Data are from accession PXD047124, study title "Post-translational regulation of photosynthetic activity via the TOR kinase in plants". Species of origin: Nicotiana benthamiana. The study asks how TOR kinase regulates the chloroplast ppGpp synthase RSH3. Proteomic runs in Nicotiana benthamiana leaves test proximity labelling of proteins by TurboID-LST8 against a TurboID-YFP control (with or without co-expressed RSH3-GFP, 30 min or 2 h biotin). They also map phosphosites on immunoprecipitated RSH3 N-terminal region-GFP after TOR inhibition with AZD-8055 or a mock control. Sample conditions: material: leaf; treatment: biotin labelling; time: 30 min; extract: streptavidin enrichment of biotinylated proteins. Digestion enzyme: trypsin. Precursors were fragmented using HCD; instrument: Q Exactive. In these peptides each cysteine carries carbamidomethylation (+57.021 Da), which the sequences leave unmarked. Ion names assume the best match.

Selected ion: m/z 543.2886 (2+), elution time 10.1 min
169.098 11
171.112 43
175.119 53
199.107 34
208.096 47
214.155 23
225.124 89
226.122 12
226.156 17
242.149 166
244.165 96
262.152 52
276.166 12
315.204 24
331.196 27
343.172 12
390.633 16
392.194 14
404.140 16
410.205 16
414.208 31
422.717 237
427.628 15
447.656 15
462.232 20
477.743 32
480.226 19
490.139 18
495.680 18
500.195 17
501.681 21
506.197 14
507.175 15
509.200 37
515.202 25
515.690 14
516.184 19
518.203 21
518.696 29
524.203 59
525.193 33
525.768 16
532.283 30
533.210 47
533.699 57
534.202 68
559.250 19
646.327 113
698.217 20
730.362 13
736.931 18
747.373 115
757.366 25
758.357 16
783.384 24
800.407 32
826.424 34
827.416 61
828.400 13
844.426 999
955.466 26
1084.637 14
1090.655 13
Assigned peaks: y1 175.119 | y2 276.166 | y4 532.283 | y5 646.327 | y6 747.373 | y7 844.426 | y7^2 422.717 | b2 242.149 | y7-18 826.424 | y7-17^2 414.208 | y8-17 955.466 | y8-18^2 477.743 | b2-17 225.124 | a2 214.155 | internal PT-28 171.112 | internal PT 199.107
Rank 1: LQPTNQQTR - very strong
Backbone bonds with an ion: 6 of 8
Observed mass: 1084.563 Da
Order not shown by the fragments: L1-Q2